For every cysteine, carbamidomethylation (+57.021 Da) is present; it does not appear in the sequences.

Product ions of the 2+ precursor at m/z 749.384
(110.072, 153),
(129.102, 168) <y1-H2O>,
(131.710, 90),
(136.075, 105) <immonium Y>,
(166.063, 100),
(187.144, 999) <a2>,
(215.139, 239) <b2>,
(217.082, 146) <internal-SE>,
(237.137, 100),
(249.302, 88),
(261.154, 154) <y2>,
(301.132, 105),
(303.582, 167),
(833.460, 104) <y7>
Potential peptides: {"TISEAYTNMILNK": "90%"}
Calculated monoisotopic mass: 1496.7545 Da
Intensity explained: 70%
Backbone bonds with an ion: 3 of 12
Taxon: Anncaliia algerae
Residues the ladder does not order: T1-I2, S3-Y6, T7-L11, N12-K13

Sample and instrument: Sample: Anncaliia algerae. Digestion: trypsin. Acquired on Q Exactive HF with HCD.